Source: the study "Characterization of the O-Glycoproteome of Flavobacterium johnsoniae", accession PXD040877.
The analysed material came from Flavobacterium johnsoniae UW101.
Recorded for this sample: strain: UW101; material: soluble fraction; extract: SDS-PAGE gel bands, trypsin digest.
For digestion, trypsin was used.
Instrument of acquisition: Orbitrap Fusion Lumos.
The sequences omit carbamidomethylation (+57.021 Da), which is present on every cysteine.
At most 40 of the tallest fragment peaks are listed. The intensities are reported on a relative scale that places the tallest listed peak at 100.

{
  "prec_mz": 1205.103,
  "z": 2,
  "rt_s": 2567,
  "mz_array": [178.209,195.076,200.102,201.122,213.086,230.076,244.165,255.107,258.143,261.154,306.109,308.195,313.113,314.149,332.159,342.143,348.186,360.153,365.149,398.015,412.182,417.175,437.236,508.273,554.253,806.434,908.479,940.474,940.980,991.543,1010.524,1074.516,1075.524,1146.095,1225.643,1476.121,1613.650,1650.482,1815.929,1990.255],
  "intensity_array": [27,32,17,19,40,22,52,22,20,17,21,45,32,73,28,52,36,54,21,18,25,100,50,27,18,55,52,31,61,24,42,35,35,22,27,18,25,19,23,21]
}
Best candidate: [Delta:H(2)C(2)]-EGFGLPPIEAM[Oxidation]SFGKPTFLSNK
Chance of being right: 0.40
Observed mass: 2408.191 Da
Fragment assignments: 261.15: y2 +NK, 348.19: y3 +S, 806.43: y7, 991.54: y9 +GK, 1225.64: y11 +SF, 940.47: y17²⁺, 213.09: b2 +[Delta:H(2)C(2)]-EG, 360.15: b3 +F, 417.18: b4 +G, 908.48: y17-CH4SO²⁺, 195.08: b2-H2O, 342.14: b3-H2O, 332.16: a3, 306.11: internal AM[Oxidation]S, 308.20: internal LPP, 437.24: internal PPIE, 508.27: internal PPIEA, 940.98: y17²⁺+i